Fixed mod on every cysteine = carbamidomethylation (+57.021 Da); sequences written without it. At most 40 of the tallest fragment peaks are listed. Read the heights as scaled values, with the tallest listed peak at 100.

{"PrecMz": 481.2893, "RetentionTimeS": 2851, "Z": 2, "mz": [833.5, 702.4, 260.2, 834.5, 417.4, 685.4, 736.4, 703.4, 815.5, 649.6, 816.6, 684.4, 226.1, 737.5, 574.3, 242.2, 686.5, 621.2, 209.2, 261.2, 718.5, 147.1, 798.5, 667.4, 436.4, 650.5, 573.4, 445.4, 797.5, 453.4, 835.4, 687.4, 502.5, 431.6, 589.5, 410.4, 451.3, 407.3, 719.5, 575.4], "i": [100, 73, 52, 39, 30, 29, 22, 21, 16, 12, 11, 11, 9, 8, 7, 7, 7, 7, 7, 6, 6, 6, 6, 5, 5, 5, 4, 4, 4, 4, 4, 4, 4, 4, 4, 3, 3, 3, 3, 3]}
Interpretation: KPSFIEIK
Certainty: 99%
Mods: none | Chemical formula: C46H76N10O12 | Precursor error: -0.4 ppm | Share of listed intensity explained: 85% | Bond coverage: 7 of 7 | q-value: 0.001 | From protein: transketolase (tktA, Q600M4) | Protein positions: 232-239 | Taxon: Mesomycoplasma hyopneumoniae | Neutral mass: 960.564 Da
Assignments:
* 147.1 = y1
* 209.2 = b2-NH3
* 226.1 = b2
* 242.2 = y2-H2O
* 260.2 = y2
* 417.4 = y7 2+
* 502.5 = y4
* 573.4 = b5
* 649.6 = y5
* 650.5 = y5 13C
* 684.4 = b6-H2O
* 685.4 = b6-NH3
* 686.5 = b6-NH3 13C
* 702.4 = b6
* 703.4 = b6 13C
* 718.5 = y6-H2O
* 736.4 = y6
* 737.5 = y6 13C
* 797.5 = b7-H2O
* 798.5 = b7-NH3
* 815.5 = b7
* 833.5 = y7
* 834.5 = y7 13C

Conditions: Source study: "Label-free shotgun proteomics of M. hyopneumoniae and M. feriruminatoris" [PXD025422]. Organisms in this study: Mesomycoplasma hyopneumoniae 232 and Mycoplasma feriruminatoris. The sample: strain: 232; material: cells; medium: Hayflick medium without glucose with 0.5% sodium pyruvate; time: 48 h growth. Digested with trypsin. Run on LTQ Orbitrap Velos, fragmented with CID. Low-resolution MS/MS; allow 0.5 m/z on fragment masses.